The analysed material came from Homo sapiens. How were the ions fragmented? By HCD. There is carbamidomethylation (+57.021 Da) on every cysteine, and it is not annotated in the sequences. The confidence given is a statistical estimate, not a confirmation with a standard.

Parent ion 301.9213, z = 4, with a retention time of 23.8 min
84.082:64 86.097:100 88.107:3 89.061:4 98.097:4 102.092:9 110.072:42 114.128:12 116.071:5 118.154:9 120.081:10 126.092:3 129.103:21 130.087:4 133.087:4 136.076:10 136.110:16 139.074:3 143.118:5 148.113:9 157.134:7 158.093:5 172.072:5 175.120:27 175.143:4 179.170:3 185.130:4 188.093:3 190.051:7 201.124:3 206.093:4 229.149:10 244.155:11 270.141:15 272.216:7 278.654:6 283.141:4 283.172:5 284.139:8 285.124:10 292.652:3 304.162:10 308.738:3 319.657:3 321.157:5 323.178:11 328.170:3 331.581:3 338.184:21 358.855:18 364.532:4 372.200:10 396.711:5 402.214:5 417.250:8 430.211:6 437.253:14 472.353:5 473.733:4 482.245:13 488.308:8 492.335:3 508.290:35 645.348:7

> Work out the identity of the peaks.
175.12 y1 +R, 338.18 y2 +Y, 437.25 y3 +V, 508.29 y4 +A, 645.35 y5 +H, 323.18 y5^2+, 396.71 y6^2+ +F, 482.25 y8^2+ +GN, 364.53 y9^3+ +K, 158.09 y1-NH3, 321.16 y2-NH3, 473.73 y8-NH3^2+, 172.07 int. GN, 84.08 K-NH3 immonium, 86.10 L/I immonium, 110.07 H immonium, 120.08 F immonium, 136.08 Y immonium

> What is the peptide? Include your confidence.
IKGNFHAVYR 99%

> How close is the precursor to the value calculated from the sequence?
Taking 301.9201 as the calculated m/z, the error equals +4.0 ppm.